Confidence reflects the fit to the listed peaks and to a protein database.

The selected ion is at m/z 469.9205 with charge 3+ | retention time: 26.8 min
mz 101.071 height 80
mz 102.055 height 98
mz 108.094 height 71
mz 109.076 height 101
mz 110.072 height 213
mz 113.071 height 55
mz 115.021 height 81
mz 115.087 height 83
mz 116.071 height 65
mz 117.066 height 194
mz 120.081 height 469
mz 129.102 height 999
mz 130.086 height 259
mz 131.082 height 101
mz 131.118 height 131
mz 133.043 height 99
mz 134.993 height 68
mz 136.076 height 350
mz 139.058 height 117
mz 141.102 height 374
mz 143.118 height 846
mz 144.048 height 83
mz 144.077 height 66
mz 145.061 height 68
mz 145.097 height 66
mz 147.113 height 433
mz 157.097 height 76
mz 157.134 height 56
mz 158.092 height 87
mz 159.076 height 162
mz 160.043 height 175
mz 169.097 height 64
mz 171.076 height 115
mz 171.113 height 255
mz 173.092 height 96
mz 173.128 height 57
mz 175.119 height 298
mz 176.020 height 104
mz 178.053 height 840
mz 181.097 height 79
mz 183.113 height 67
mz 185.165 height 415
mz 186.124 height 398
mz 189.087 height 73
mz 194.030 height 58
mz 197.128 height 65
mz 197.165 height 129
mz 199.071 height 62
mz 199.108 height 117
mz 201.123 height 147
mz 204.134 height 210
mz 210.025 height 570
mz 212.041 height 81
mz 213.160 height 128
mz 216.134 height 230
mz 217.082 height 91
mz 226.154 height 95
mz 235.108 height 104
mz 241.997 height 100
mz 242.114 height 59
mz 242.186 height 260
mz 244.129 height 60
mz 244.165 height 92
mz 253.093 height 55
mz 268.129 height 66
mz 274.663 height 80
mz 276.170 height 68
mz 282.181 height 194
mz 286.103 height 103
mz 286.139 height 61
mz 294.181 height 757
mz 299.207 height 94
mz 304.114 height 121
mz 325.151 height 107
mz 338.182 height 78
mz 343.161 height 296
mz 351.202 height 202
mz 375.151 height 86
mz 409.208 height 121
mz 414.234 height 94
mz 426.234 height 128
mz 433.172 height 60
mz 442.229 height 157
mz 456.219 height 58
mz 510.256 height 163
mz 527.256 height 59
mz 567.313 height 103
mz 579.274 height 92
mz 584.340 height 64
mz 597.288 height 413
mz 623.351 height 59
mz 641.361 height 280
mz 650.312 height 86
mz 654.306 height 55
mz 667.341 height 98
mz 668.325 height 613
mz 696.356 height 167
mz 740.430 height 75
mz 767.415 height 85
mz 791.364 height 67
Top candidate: (+57.02)-KLPTSGVASTDFK
Match confidence: moderate, 80%
Close rivals: K(+57.02)LPTSGVASTDFK (very low, 10%)
Localization is not certain.
Assigned peaks (first sequence): 147.11 y1 +K | 294.18 y2 +F | 409.21 y3 +D | 510.26 y4 +T | 597.29 y5 +S | 668.33 y6 +A | 186.12 b1 +(+57.02)-K | 299.21 b2 +L | 584.34 b5 +PTS | 641.36 b6 +G | 740.43 b7 +V | 129.10 y1-H2O | 130.09 y1-NH3 | 276.17 y2-H2O | 579.27 y5-H2O | 650.31 y6-H2O | 282.18 b2-NH3 | 141.10 b2-H2O^2+ | 567.31 b5-NH3 | 623.35 b6-H2O | 244.13 int(SGV) | 268.13 int(PTS-H2O) | 286.10 int(STD-H2O) | 286.14 int(PTS) | 304.11 int(STD) | 343.16 int(PTSG) | 375.15 int(ASTD) | 442.23 int(PTSGV) | 120.08 imm. F

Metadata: This one is from Macrostomum lignano. Sample details: strain: DV1; material: adhesive footprints. Enzyme: trypsin. These are HCD spectra acquired on Q Exactive.